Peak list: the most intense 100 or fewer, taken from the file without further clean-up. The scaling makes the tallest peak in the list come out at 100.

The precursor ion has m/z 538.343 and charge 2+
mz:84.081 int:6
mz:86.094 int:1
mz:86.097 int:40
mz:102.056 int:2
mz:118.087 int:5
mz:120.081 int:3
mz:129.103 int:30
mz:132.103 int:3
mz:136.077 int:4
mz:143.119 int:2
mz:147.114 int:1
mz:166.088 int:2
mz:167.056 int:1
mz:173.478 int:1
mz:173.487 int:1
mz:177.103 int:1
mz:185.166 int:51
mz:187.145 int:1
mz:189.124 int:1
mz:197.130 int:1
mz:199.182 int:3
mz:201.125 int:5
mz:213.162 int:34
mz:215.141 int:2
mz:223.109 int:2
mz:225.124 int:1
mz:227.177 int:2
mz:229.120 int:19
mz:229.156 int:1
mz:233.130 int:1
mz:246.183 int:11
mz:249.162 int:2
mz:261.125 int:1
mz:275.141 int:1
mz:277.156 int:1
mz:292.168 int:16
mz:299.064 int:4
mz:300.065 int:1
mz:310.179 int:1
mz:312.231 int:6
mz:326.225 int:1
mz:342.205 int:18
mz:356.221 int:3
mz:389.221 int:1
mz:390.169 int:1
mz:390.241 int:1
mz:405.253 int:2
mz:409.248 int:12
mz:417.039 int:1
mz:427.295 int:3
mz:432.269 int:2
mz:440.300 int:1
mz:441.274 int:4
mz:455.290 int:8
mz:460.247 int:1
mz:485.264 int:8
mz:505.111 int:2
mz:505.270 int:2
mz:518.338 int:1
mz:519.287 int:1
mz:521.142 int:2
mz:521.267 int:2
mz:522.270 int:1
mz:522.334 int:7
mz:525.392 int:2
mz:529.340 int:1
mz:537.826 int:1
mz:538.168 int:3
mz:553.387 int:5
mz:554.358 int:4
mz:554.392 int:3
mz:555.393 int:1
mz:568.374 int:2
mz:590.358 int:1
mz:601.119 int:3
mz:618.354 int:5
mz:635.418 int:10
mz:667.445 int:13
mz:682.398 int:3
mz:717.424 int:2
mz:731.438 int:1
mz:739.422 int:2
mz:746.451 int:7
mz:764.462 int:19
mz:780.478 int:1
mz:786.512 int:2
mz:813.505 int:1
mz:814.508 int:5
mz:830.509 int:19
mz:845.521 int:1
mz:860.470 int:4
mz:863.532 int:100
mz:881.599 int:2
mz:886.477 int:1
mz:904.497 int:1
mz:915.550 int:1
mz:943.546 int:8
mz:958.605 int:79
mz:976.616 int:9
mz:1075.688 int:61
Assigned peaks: 84.08 is imm(K-17) | 86.10 is imm(L/I) | 102.06 is imm(E) | 118.09 is y1 | 136.08 is imm(Y) | 185.17 is a2 | 199.18 is internal-LI-28 | 201.13 is internal-VE-28 | 213.16 is b2 | 227.18 is internal-LI | 229.12 is internal-VE | 229.16 is y2-17 | 246.18 is y2 | 249.16 is internal-IY-28 | 277.16 is internal-IY | 292.17 is internal-YK | 312.23 is b3 | 342.21 is internal-IVE | 356.22 is internal-ELI | 390.24 is internal-LIY | 405.25 is internal-IYK | 409.25 is y3 | 432.27 is y7^2 | 441.27 is b4 | 455.29 is internal-IVEL | 518.34 is internal-LIYK | 519.29 is internal-ELIY | 522.33 is y4 | 529.34 is prec-18^2 | 554.36 is b5 | 635.42 is y5 | 667.45 is b6 | 746.45 is y6-18 | 764.46 is y6 | 830.51 is b7 | 845.52 is y7-18 | 863.53 is y7 | 958.61 is b8 | 976.62 is y8 | 1075.69 is prec
Assignment: VIVELIYKV (very high)
Modifications: none; Elemental formula: C53H90N10O13; Intensity explained: 80%; Cleavages seen: 8 of 8; Source protein: Coatomer subunit beta (COPB1, P53618); Location: 226-234; Taxon: Homo sapiens; Neutral mass: 1074.671 Da
Another precursor seems to contribute: RLAVLPYEL/2 at m/z 537.32, with 132.10 is y1 | 440.30 is b4 | 521.27 is y4 | 553.39 is b5 | 813.51 is b7

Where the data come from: Sample source (organism): Homo sapiens. Sample details: run type: fraction series; strain: SK-N-MC expressing HLA-A*02:01; material: cells; health: Ewing sarcoma; treatment: untreated; extract: HLA class I peptides (bb7.2 immunoprecipitation); fraction: 2. Digestion protocol: none (no protease). Data acquired on Orbitrap Fusion.